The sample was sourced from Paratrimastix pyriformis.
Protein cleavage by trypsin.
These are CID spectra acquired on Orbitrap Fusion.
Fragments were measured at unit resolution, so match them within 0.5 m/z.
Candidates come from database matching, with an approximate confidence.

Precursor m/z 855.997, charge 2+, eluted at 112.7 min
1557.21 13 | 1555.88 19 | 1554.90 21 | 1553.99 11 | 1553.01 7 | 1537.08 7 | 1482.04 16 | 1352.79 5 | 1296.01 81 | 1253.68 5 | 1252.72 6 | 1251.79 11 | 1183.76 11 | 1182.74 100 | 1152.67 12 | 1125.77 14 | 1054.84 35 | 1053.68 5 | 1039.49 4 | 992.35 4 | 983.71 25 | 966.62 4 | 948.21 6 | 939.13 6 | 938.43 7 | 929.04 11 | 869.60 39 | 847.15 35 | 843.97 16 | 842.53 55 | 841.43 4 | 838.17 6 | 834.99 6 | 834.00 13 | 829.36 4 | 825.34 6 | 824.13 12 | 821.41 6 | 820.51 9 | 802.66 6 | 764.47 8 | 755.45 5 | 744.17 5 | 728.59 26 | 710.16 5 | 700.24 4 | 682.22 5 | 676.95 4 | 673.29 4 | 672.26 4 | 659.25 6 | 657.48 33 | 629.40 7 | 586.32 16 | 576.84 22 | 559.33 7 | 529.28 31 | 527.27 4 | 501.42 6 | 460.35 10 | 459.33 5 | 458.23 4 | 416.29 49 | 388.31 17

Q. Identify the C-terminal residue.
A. Residue: arginine (R).

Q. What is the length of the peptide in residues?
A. Length: 14 residues.

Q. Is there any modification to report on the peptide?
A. Yes, it carries a TMT 6/10/11-plex tag on the N-terminus.

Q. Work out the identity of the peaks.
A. 1182.74 is y12; 1296.01 is y13; 842.53 is b6; 416.29 is b1; 869.60 is y8; 1054.84 is y10; 847.15 is parent-H2O++; 657.48 is b4; 529.28 is b2; 728.59 is b5; 983.71 is y9; 388.31 is a1; 586.32 is b3; 1125.77 is y11; 1152.67 is b9; 1183.76 is y12 13C; 1251.79 is b10; 460.35 is y4; 1537.08 is b13; 629.40 is a4; 559.33 is y5; 1252.72 is b10 13C; 501.42 is a2; 1053.68 is b8; 1352.79 is b11; 755.45 is y7-NH3; 966.62 is y9-NH3

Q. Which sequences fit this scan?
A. [+229.1629]-WIGAANPNVVTIAR - secure

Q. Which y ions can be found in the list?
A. y4, y5, y8, y9, y10, y11, y12 and y13.

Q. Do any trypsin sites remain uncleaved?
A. Missed cleavages: none.

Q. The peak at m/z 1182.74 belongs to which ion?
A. What appears at m/z 1182.74 is y12, namely the last 12 residues (GAANPNVVTIAR), charge 1+.